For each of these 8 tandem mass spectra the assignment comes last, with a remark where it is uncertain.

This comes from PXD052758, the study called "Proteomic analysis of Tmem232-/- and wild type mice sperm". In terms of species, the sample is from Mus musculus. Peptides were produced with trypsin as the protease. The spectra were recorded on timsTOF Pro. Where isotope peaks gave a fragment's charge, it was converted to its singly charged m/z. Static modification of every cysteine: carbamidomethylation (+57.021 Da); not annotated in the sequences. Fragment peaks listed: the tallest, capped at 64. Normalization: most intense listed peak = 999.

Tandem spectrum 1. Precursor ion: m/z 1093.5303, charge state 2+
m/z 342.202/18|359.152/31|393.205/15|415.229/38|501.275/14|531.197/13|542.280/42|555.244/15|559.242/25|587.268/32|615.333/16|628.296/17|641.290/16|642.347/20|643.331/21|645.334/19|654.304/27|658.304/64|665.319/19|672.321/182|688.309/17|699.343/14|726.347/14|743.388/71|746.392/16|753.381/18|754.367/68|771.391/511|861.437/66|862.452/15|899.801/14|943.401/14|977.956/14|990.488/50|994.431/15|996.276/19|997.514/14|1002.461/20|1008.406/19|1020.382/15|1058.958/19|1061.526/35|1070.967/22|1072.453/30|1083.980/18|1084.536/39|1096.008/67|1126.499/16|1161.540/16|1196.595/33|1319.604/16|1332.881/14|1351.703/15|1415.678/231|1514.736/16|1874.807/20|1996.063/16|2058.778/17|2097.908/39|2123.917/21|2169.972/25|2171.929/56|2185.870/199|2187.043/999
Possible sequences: {"LAETQEVPQEAEPVEELM[Oxidation]K": "90%"}
Calculated monoisotopic mass: 2185.0460 Da
Explained intensity: 37%
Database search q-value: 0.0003
Protein: A-kinase anchor protein 12 (Akap12, Q9WTQ5)
Position in protein: 431-449
Order not shown by the fragments: L1-E6, P8-E10, P13-V14, E15-K19
Fragment ions:
m/z 342.202/18 "unassigned"|359.152/31 "unassigned"|393.205/15 "unassigned"|415.229/38 "unassigned"|501.275/14 "unassigned"|531.197/13 "unassigned"|542.280/42 "unassigned"|555.244/15 "internal PQEAE"|559.242/25 "unassigned"|587.268/32 "y10-17(2+)"|615.333/16 "unassigned"|628.296/17 "unassigned"|641.290/16 "unassigned"|642.347/20 "unassigned"|643.331/21 "unassigned"|645.334/19 "unassigned"|654.304/27 "b6-18"|658.304/64 "unassigned"|665.319/19 "y5"|672.321/182 "b6"|688.309/17 "unassigned"|699.343/14 "y12-18(2+)"|726.347/14 "unassigned"|743.388/71 "unassigned"|746.392/16 "unassigned"|753.381/18 "b7-18"|754.367/68 "b7-17"|771.391/511 "b7"|861.437/66 "y7"|862.452/15 "unassigned"|899.801/14 "unassigned"|943.401/14 "unassigned"|977.956/14 "unassigned"|990.488/50 "y8"|994.431/15 "unassigned"|996.276/19 "unassigned"|997.514/14 "unassigned"|1002.461/20 "unassigned"|1008.406/19 "unassigned"|1020.382/15 "unassigned"|1058.958/19 "unassigned"|1061.526/35 "y9"|1070.967/22 "unassigned"|1072.453/30 "unassigned"|1083.980/18 "unassigned"|1084.536/39 "parent-18(2+)"|1096.008/67 "unassigned"|1126.499/16 "unassigned"|1161.540/16 "unassigned"|1196.595/33 "b11"|1319.604/16 "unassigned"|1332.881/14 "unassigned"|1351.703/15 "unassigned"|1415.678/231 "y12"|1514.736/16 "y13"|1874.807/20 "unassigned"|1996.063/16 "unassigned"|2058.778/17 "unassigned"|2097.908/39 "unassigned"|2123.917/21 "unassigned"|2169.972/25 "unassigned"|2171.929/56 "unassigned"|2185.870/199 "unassigned"|2187.043/999 "unassigned"

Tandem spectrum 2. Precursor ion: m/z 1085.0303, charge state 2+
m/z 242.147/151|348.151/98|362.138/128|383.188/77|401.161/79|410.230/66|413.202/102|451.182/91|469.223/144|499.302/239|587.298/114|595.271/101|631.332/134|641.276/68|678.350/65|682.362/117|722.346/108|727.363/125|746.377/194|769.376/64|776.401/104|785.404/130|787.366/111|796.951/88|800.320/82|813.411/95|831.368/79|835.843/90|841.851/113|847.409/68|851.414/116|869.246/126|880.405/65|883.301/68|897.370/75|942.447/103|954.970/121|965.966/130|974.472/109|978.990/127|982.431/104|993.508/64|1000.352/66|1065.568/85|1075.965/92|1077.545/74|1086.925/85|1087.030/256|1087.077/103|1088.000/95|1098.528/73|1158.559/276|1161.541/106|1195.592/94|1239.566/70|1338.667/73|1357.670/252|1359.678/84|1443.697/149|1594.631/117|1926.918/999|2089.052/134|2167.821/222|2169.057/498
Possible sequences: {"LEPESGLSPTPSLDCSPNLR": "90%"}
Calculated monoisotopic mass: 2168.0419 Da
Explained intensity: 39%
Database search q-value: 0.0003
Protein: 5-cytosine rRNA methyltransferase NSUN4 (Nsun4, Q9CZ57)
Position in protein: 108-127
Order not shown by the fragments: L1-E2, P3-E4, S5-L7, P9-T10, P11-S12, L13-S16, P17-R20
Fragment ions:
m/z 242.147/151 "unassigned"|348.151/98 "unassigned"|362.138/128 "unassigned"|383.188/77 "unassigned"|401.161/79 "unassigned"|410.230/66 "unassigned"|413.202/102 "internal PSLD"|451.182/91 "unassigned"|469.223/144 "b4"|499.302/239 "y4"|587.298/114 "unassigned"|595.271/101 "b6-18"|631.332/134 "unassigned"|641.276/68 "unassigned"|678.350/65 "unassigned"|682.362/117 "unassigned"|722.346/108 "y13(2+)"|727.363/125 "unassigned"|746.377/194 "unassigned"|769.376/64 "unassigned"|776.401/104 "unassigned"|785.404/130 "a8"|787.366/111 "unassigned"|796.951/88 "unassigned"|800.320/82 "unassigned"|813.411/95 "b8"|831.368/79 "unassigned"|835.843/90 "unassigned"|841.851/113 "unassigned"|847.409/68 "unassigned"|851.414/116 "unassigned"|869.246/126 "unassigned"|880.405/65 "unassigned"|883.301/68 "unassigned"|897.370/75 "unassigned"|942.447/103 "unassigned"|954.970/121 "y18-18(2+)"|965.966/130 "unassigned"|974.472/109 "y8"|978.990/127 "unassigned"|982.431/104 "unassigned"|993.508/64 "b10-18"|1000.352/66 "unassigned"|1065.568/85 "unassigned"|1075.965/92 "unassigned"|1077.545/74 "unassigned"|1086.925/85 "unassigned"|1087.030/256 "unassigned"|1087.077/103 "unassigned"|1088.000/95 "unassigned"|1098.528/73 "unassigned"|1158.559/276 "y10"|1161.541/106 "unassigned"|1195.592/94 "b12"|1239.566/70 "unassigned"|1338.667/73 "y12-18"|1357.670/252 "unassigned"|1359.678/84 "unassigned"|1443.697/149 "y13"|1594.631/117 "unassigned"|1926.918/999 "y18"|2089.052/134 "unassigned"|2167.821/222 "unassigned"|2169.057/498 "parent"

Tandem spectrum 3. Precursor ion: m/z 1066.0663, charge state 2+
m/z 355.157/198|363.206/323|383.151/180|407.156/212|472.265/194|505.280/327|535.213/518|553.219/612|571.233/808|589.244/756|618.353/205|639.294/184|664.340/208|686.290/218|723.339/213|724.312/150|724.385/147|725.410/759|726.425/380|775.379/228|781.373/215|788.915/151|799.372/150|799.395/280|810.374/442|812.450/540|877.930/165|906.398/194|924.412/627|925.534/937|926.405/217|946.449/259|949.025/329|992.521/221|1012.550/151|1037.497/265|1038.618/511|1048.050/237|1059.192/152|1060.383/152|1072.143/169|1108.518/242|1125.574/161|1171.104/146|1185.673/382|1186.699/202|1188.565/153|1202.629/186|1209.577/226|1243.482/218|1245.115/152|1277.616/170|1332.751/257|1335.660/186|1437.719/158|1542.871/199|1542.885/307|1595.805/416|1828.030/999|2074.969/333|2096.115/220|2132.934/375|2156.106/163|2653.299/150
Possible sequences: {"ESSPSTPIFFILSPGVDPLK": "90%"}
Calculated monoisotopic mass: 2130.1249 Da
Explained intensity: 41%
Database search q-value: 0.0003
Protein: Dynein axonemal heavy chain 17 (Dnah17, Q69Z23)
Position in protein: 3852-3871
Order not shown by the fragments: E1-S3, P4-T6, P14-K20
Fragment ions:
m/z 355.157/198 "unassigned"|363.206/323 "unassigned"|383.151/180 "b4-18"|407.156/212 "unassigned"|472.265/194 "unassigned"|505.280/327 "internal PIFF"|535.213/518 "unassigned"|553.219/612 "unassigned"|571.233/808 "b6-18"|589.244/756 "b6"|618.353/205 "unassigned"|639.294/184 "unassigned"|664.340/208 "unassigned"|686.290/218 "b7"|723.339/213 "unassigned"|724.312/150 "unassigned"|724.385/147 "unassigned"|725.410/759 "y7"|726.425/380 "unassigned"|775.379/228 "unassigned"|781.373/215 "b8-18"|788.915/151 "unassigned"|799.372/150 "b8"|799.395/280 "unassigned"|810.374/442 "unassigned"|812.450/540 "y8"|877.930/165 "unassigned"|906.398/194 "unassigned"|924.412/627 "unassigned"|925.534/937 "y9"|926.405/217 "unassigned"|946.449/259 "b9"|949.025/329 "y18-18(2+)"|992.521/221 "unassigned"|1012.550/151 "unassigned"|1037.497/265 "unassigned"|1038.618/511 "y10"|1048.050/237 "unassigned"|1059.192/152 "unassigned"|1060.383/152 "unassigned"|1072.143/169 "unassigned"|1108.518/242 "unassigned"|1125.574/161 "unassigned"|1171.104/146 "unassigned"|1185.673/382 "y11"|1186.699/202 "unassigned"|1188.565/153 "unassigned"|1202.629/186 "unassigned"|1209.577/226 "unassigned"|1243.482/218 "unassigned"|1245.115/152 "unassigned"|1277.616/170 "unassigned"|1332.751/257 "y12"|1335.660/186 "unassigned"|1437.719/158 "unassigned"|1542.871/199 "unassigned"|1542.885/307 "y14"|1595.805/416 "unassigned"|1828.030/999 "y17"|2074.969/333 "unassigned"|2096.115/220 "unassigned"|2132.934/375 "unassigned"|2156.106/163 "unassigned"|2653.299/150 "unassigned"

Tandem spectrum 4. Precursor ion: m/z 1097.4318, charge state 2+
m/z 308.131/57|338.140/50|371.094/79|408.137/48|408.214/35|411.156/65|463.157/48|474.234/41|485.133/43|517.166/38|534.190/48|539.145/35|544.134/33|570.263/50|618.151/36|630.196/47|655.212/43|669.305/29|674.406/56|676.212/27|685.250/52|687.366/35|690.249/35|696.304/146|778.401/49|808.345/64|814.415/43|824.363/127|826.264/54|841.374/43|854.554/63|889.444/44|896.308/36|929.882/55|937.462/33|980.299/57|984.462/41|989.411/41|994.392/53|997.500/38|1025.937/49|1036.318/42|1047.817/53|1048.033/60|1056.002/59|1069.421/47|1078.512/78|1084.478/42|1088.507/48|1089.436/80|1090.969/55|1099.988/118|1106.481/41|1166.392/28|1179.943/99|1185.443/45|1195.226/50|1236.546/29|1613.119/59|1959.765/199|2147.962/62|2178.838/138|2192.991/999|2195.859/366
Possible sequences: {"GCTQSCSCMGGAIQCQNFK": "60%"}
Fragment ions:
m/z 308.131/57 "unassigned"|338.140/50 "unassigned"|371.094/79 "unassigned"|408.137/48 "unassigned"|408.214/35 "unassigned"|411.156/65 "unassigned"|463.157/48 "unassigned"|474.234/41 "unassigned"|485.133/43 "unassigned"|517.166/38 "b5-17"|534.190/48 "b5"|539.145/35 "unassigned"|544.134/33 "unassigned"|570.263/50 "unassigned"|618.151/36 "unassigned"|630.196/47 "unassigned"|655.212/43 "unassigned"|669.305/29 "unassigned"|674.406/56 "unassigned"|676.212/27 "b6-18"|685.250/52 "unassigned"|687.366/35 "unassigned"|690.249/35 "unassigned"|696.304/146 "y5"|778.401/49 "unassigned"|808.345/64 "unassigned"|814.415/43 "unassigned"|824.363/127 "y6"|826.264/54 "unassigned"|841.374/43 "unassigned"|854.554/63 "unassigned"|889.444/44 "unassigned"|896.308/36 "unassigned"|929.882/55 "y16-17(2+)"|937.462/33 "y7"|980.299/57 "unassigned"|984.462/41 "unassigned"|989.411/41 "unassigned"|994.392/53 "unassigned"|997.500/38 "unassigned"|1025.937/49 "unassigned"|1036.318/42 "unassigned"|1047.817/53 "unassigned"|1048.033/60 "unassigned"|1056.002/59 "unassigned"|1069.421/47 "unassigned"|1078.512/78 "unassigned"|1084.478/42 "unassigned"|1088.507/48 "unassigned"|1089.436/80 "unassigned"|1090.969/55 "unassigned"|1099.988/118 "unassigned"|1106.481/41 "unassigned"|1166.392/28 "unassigned"|1179.943/99 "unassigned"|1185.443/45 "unassigned"|1195.226/50 "unassigned"|1236.546/29 "y11-17"|1613.119/59 "unassigned"|1959.765/199 "y17-17"|2147.962/62 "unassigned"|2178.838/138 "unassigned"|2192.991/999 "unassigned"|2195.859/366 "unassigned"

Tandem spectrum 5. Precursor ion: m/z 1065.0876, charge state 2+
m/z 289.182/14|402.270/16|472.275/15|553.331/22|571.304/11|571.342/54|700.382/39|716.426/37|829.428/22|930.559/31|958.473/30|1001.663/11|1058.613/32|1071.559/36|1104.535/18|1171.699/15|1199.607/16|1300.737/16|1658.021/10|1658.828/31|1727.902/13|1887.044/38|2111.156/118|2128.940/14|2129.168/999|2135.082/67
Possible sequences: {"ELTKVEEEIQTLSQVLAAK": "99%"}
Calculated monoisotopic mass: 2128.1627 Da
Explained intensity: 84%
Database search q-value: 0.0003
Protein: Tumor protein D52 (Tpd52, Q62393)
Position in protein: 81-99
Order not shown by the fragments: E1-L2, T3-K4, T11-L12, S13-V15, A17-K19
Fragment ions:
m/z 289.182/14 "y3"|402.270/16 "y4"|472.275/15 "b4"|553.331/22 "b5-18"|571.304/11 "unassigned"|571.342/54 "b5"|700.382/39 "b6"|716.426/37 "y7"|829.428/22 "b7"|930.559/31 "y9"|958.473/30 "b8"|1001.663/11 "unassigned"|1058.613/32 "y10"|1071.559/36 "b9"|1104.535/18 "unassigned"|1171.699/15 "y11"|1199.607/16 "b10"|1300.737/16 "y12"|1658.021/10 "unassigned"|1658.828/31 "unassigned"|1727.902/13 "b15"|1887.044/38 "y17"|2111.156/118 "unassigned"|2128.940/14 "unassigned"|2129.168/999 "parent"|2135.082/67 "unassigned"

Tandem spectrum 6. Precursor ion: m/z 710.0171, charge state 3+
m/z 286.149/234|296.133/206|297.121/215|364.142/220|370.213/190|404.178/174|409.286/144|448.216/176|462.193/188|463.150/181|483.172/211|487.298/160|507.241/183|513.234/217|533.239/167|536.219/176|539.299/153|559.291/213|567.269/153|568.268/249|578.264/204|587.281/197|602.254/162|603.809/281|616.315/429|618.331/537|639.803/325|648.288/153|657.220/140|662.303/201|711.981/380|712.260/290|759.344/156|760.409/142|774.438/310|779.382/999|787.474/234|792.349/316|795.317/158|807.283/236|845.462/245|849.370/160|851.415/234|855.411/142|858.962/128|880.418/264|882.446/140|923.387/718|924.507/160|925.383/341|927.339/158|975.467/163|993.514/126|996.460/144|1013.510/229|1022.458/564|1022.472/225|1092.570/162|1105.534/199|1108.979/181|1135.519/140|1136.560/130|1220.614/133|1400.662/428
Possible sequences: {"NRFDCVMVLLTYGANAGAR": "99%"}
Calculated monoisotopic mass: 2127.0354 Da
Explained intensity: 30%
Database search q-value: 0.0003
Protein: 85/88 kDa calcium-independent phospholipase A2 (Pla2g6, P97819)
Position in protein: 328-346
Order not shown by the fragments: N1-D4, C5-V6, A14-R19
Fragment ions:
m/z 286.149/234 "y3-17"|296.133/206 "unassigned"|297.121/215 "unassigned"|364.142/220 "unassigned"|370.213/190 "unassigned"|404.178/174 "unassigned"|409.286/144 "unassigned"|448.216/176 "unassigned"|462.193/188 "b7(2+)"|463.150/181 "unassigned"|483.172/211 "unassigned"|487.298/160 "unassigned"|507.241/183 "unassigned"|513.234/217 "unassigned"|533.239/167 "b4"|536.219/176 "unassigned"|539.299/153 "unassigned"|559.291/213 "y6"|567.269/153 "unassigned"|568.268/249 "b9(2+)"|578.264/204 "unassigned"|587.281/197 "unassigned"|602.254/162 "unassigned"|603.809/281 "unassigned"|616.315/429 "y7"|618.331/537 "unassigned"|639.803/325 "unassigned"|648.288/153 "unassigned"|657.220/140 "unassigned"|662.303/201 "unassigned"|711.981/380 "unassigned"|712.260/290 "unassigned"|759.344/156 "unassigned"|760.409/142 "unassigned"|774.438/310 "unassigned"|779.382/999 "y8"|787.474/234 "unassigned"|792.349/316 "b6"|795.317/158 "unassigned"|807.283/236 "unassigned"|845.462/245 "unassigned"|849.370/160 "unassigned"|851.415/234 "unassigned"|855.411/142 "unassigned"|858.962/128 "unassigned"|880.418/264 "y9"|882.446/140 "unassigned"|923.387/718 "b7"|924.507/160 "unassigned"|925.383/341 "unassigned"|927.339/158 "unassigned"|975.467/163 "unassigned"|993.514/126 "y10"|996.460/144 "unassigned"|1013.510/229 "unassigned"|1022.458/564 "b8"|1022.472/225 "unassigned"|1092.570/162 "unassigned"|1105.534/199 "unassigned"|1108.979/181 "unassigned"|1135.519/140 "b9"|1136.560/130 "unassigned"|1220.614/133 "unassigned"|1400.662/428 "unassigned"

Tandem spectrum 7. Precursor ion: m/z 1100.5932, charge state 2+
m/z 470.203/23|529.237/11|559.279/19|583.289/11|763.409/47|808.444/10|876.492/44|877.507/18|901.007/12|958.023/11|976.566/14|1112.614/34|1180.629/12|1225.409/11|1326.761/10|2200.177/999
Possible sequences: {"VWDSVSLSTLHVLGLGVFDR": "90%"}
Calculated monoisotopic mass: 2199.1688 Da
Explained intensity: 91%
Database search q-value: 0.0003
Protein: Echinoderm microtubule-associated protein-like 2 (Eml2, Q7TNG5)
Position in protein: 141-160
Order not shown by the fragments: V1-W2, D3-S8, T9-L10, H11-V12, G14-R20
Fragment ions:
m/z 470.203/23 "b4-18"|529.237/11 "unassigned"|559.279/19 "unassigned"|583.289/11 "unassigned"|763.409/47 "y7"|808.444/10 "unassigned"|876.492/44 "y8"|877.507/18 "unassigned"|901.007/12 "unassigned"|958.023/11 "y18(2+)"|976.566/14 "unassigned"|1112.614/34 "y10"|1180.629/12 "unassigned"|1225.409/11 "unassigned"|1326.761/10 "y12"|2200.177/999 "parent"

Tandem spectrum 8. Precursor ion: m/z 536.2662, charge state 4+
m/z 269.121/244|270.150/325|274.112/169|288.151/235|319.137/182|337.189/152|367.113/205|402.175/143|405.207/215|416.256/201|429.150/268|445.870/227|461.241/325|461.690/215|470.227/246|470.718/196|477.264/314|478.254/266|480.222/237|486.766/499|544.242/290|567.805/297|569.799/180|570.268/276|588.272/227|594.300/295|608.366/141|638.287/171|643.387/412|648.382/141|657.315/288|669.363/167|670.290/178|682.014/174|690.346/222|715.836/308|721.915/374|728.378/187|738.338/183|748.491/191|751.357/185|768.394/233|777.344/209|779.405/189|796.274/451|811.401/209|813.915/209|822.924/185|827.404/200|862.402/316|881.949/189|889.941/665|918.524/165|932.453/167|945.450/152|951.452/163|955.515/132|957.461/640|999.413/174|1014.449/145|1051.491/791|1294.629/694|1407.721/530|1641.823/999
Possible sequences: {"VYTHSFLCYGRDQVLQR": "99%"}
Calculated monoisotopic mass: 2141.0476 Da
Explained intensity: 27%
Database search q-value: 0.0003
Protein: Ectonucleoside triphosphate diphosphohydrolase 2 (Entpd2, O55026)
Position in protein: 235-251
Order not shown by the fragments: V1-T3, Y9-D12, Q13-V14, L15-R17
Fragment ions:
m/z 269.121/244 "unassigned"|270.150/325 "unassigned"|274.112/169 "unassigned"|288.151/235 "unassigned"|319.137/182 "unassigned"|337.189/152 "unassigned"|367.113/205 "unassigned"|402.175/143 "internal YTH"|405.207/215 "unassigned"|416.256/201 "y3"|429.150/268 "unassigned"|445.870/227 "unassigned"|461.241/325 "unassigned"|461.690/215 "unassigned"|470.227/246 "unassigned"|470.718/196 "unassigned"|477.264/314 "y8-18(2+)"|478.254/266 "unassigned"|480.222/237 "unassigned"|486.766/499 "unassigned"|544.242/290 "unassigned"|567.805/297 "y9(2+)"|569.799/180 "unassigned"|570.268/276 "b5-18"|588.272/227 "b5"|594.300/295 "unassigned"|608.366/141 "unassigned"|638.287/171 "unassigned"|643.387/412 "y5"|648.382/141 "unassigned"|657.315/288 "unassigned"|669.363/167 "unassigned"|670.290/178 "unassigned"|682.014/174 "unassigned"|690.346/222 "unassigned"|715.836/308 "unassigned"|721.915/374 "unassigned"|728.378/187 "unassigned"|738.338/183 "unassigned"|748.491/191 "unassigned"|751.357/185 "unassigned"|768.394/233 "unassigned"|777.344/209 "unassigned"|779.405/189 "unassigned"|796.274/451 "unassigned"|811.401/209 "unassigned"|813.915/209 "unassigned"|822.924/185 "unassigned"|827.404/200 "unassigned"|862.402/316 "unassigned"|881.949/189 "unassigned"|889.941/665 "y14(2+)"|918.524/165 "unassigned"|932.453/167 "unassigned"|945.450/152 "unassigned"|951.452/163 "unassigned"|955.515/132 "unassigned"|957.461/640 "unassigned"|999.413/174 "unassigned"|1014.449/145 "unassigned"|1051.491/791 "unassigned"|1294.629/694 "y10"|1407.721/530 "y11"|1641.823/999 "y13"